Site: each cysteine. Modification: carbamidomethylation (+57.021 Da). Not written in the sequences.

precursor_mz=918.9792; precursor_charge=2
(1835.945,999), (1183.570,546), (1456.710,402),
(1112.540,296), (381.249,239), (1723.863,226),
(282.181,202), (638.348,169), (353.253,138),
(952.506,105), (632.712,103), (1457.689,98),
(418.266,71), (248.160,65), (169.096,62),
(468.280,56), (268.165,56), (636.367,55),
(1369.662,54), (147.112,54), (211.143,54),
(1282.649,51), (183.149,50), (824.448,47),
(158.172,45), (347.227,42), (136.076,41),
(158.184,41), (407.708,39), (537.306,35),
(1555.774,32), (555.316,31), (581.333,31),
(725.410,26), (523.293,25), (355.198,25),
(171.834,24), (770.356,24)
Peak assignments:
147.11 → y1 +K
248.16 → y2 +T
347.23 → y3 +V
418.27 → y4 +A
581.33 → y5 +Y
638.35 → y6 +G
824.45 → y8 +SV
952.51 → y10 +GA
1112.54 → y11 +C
1183.57 → y12 +A
1282.65 → y13 +V
1369.66 → y14 +S
1456.71 → y15 +S
1555.77 → y16 +V
1723.86 → y18 +PA
211.14 → b2 +LP
282.18 → b3 +A
381.25 → b4 +V
468.28 → b5 +S
555.32 → b6 +S
725.41 → b8 +VA
537.31 → b6-H2O
636.37 → b7-H2O
183.15 → a2
353.25 → a4
169.10 → int(PA)
268.17 → int(PAV)
355.20 → int(PAVS)
136.08 → immonium Y
Best match: LPAVSSVACGASVGYAVTK (secure, 99%)
Precursor mass error: -0.7 ppm; Source protein: Regulator of chromosome condensation (RCC1, P18754); Order not shown by the fragments: G10-A11, S12-V13

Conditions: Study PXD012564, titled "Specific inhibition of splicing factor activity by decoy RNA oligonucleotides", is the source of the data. The sample under study is from Homo sapiens. Sample conditions: strain: HEK293; material: nuclear extract; extract: biotinylated RNA oligonucleotide pull-down. The peptides result from digestion with trypsin. These spectra were measured on Q Exactive. Note that fragments of known charge are reported as if singly charged.